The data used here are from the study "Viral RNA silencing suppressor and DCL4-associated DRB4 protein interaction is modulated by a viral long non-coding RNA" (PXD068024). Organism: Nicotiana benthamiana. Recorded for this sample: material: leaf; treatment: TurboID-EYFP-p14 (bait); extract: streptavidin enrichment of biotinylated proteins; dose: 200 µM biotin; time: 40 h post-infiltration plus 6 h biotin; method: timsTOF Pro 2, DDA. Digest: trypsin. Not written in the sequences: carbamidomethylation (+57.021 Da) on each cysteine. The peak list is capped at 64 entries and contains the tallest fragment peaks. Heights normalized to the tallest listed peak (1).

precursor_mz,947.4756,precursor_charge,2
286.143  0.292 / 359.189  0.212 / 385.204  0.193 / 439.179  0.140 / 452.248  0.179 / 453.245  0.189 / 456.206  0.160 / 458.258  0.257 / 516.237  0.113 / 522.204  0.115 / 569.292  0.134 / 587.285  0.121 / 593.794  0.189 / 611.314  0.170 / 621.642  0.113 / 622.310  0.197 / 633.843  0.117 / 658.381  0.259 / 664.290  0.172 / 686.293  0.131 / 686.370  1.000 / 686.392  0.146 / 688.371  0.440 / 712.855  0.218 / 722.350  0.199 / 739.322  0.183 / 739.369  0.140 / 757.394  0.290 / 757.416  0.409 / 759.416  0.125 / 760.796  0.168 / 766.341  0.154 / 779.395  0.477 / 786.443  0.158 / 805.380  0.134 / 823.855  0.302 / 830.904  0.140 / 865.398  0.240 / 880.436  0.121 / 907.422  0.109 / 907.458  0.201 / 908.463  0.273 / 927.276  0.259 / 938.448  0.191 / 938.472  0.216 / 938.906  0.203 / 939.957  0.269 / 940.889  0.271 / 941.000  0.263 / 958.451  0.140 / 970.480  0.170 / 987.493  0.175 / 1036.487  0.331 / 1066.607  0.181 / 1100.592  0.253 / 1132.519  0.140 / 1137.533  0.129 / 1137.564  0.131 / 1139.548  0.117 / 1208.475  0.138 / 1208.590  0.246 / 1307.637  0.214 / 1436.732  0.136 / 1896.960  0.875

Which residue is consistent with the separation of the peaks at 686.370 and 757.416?
The peaks are 71.046 apart, matching alanine (A) with residue mass 71.037.

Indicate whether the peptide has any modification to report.
No modification to report.

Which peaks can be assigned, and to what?
b3 359.189
y4 452.248
internal TEQP 456.206
b4 458.258
b5-H2O 569.292
b6 686.370
b13-H2O++ 712.855
b7 757.416
y7 779.395
b16-H2O++ 865.398
y8 907.458
prec-H2O++ 938.472
b9-NH3 970.480
b9 987.493
y9 1036.487
y10 1137.533
y11 1208.590
y12 1307.637

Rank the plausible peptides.
1. TKEVEVATEQPTEFSAK [confident]

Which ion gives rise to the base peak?
The identity of the m/z 686.370 peak is b6: the first 6 residues (TKEVEV), charge 1+.

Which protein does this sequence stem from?
Aquaporin PIP2-4 (LOC104229290, A0A1U7WNQ1, Nicotiana sylvestris), residues 2 to 18.

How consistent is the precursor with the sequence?
That is an error of 0.0 ppm, since the calculated m/z is 947.4756.

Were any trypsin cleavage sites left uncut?
1 found, after K2.